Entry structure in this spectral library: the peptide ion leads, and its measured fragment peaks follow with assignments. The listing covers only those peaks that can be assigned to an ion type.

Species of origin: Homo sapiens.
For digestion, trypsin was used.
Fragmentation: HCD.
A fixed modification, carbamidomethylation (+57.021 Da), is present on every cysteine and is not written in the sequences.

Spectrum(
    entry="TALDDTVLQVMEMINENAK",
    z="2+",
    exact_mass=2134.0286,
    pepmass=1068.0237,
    Mz=[129.103,145.097,147.113,173.093,201.124,218.151,314.100,315.167,332.111,332.193,344.147,401.206,415.184,444.214,461.240,516.228,558.253,575.283,581.262,599.269,617.285,671.337,688.361,698.340,716.348,811.423,819.405,829.438,939.477,948.447,957.495,1038.545,1056.562,1079.484,1178.557,1289.590,1306.613,1419.687],
    intensity=[15,16,16,29,8,8,14,38,8,28,19,18,18,22,26,29,60,73,21,27,23,24,53,66,30,25,46,24,14,37,14,17,19,100,52,21,40,52],
    ann=["y1-H2O","a2","y1","b2","y2-NH3","y2","internal DDT-H2O","y3-NH3","internal DDT","y3","internal LDD","b4","internal ALDD","y4-NH3","y4","b5","y5-NH3","y5","y10-NH3²⁺","b6-H2O","b6","y6-NH3","y6","b7-H2O","b7","b8-H2O","y7","b8","b9-H2O","y8","b9","b10-H2O","b10","y9","y10","y11-NH3","y11","y12"]
)
Posterior probability: 99%

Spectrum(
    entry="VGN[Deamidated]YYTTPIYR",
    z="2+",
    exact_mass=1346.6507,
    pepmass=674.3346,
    Mz=[129.103,136.076,157.098,175.120,183.150,211.145,251.104,254.117,265.119,272.125,279.099,299.140,321.157,327.134,336.120,338.183,374.208,407.194,435.190,499.183,531.295,548.322,632.344,649.369,732.405,750.418,895.468,913.481,1076.545,1191.575,1248.595],
    intensity=[2,49,10,12,4,4,26,2,3,46,6,15,7,6,12,8,2,20,5,3,13,60,3,35,3,100,9,81,16,6,13],
    ann=["a2","imm Y","b2","y1","internal PI-CO","internal PI","internal N[Deamidated]Y-CO","b3-H2O","internal YT","b3","internal N[Deamidated]Y","internal YY-CO","y2-NH3","internal YY","internal GN[Deamidated]Y","y2","internal PIY","a4","b4","internal GN[Deamidated]YY","y4-NH3","y4","y5-NH3","y5","y6-H2O","y6","y7-H2O","y7","y8","y9","y10"]
)
Posterior probability: 99%

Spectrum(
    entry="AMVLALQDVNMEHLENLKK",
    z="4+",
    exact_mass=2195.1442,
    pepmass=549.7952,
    Mz=[175.090,203.085,275.208,284.198,302.155,329.147,415.239,486.278,571.305,619.816,628.328,631.377,677.865,726.861,735.376,744.464,790.392,790.898,799.403,799.901,855.953,881.523,891.471,891.977],
    intensity=[80,70,23,32,42,12,32,59,11,18,60,20,38,12,100,25,31,65,26,29,21,38,26,41],
    ann=["a2","b2","y2","internal VLA","b3","internal DVN","b4","b5","y9²⁺","y10-NH3²⁺","y10²⁺","y5","y11²⁺","b13²⁺","y12²⁺","y6","y13-H2O²⁺","y13-NH3²⁺","y13²⁺","y13²⁺ 13C","y14²⁺","y7","y15²⁺","y15²⁺ 13C"]
)
Posterior probability: 99%

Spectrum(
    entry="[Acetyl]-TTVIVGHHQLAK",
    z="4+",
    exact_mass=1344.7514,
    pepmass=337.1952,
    Mz=[110.071,116.071,129.102,130.087,147.113,167.093,185.165,195.088,201.123,213.160,217.120,218.151,227.103,245.114,266.126,294.154,326.170,331.237,332.150,344.184,367.209,395.720,436.747,442.269,445.255,459.294,501.798,551.336,596.351,790.429],
    intensity=[58,42,44,23,44,8,61,43,19,29,9,45,53,18,16,20,31,10,9,16,39,95,11,11,100,20,50,9,43,30],
    ann=["imm H","a1","y1-H2O","y1-NH3","y1","internal GH-CO","internal VI-CO","internal GH","y2-NH3","internal VI","a2","y2","b2-H2O","b2","internal HQ","internal VGH","b3-H2O","y3","internal GHH","b3","y6²⁺","y7²⁺","y8-NH3²⁺","y4-NH3","y8²⁺","y4","y9²⁺","y10²⁺","y5","y7"]
)
Posterior probability: 99%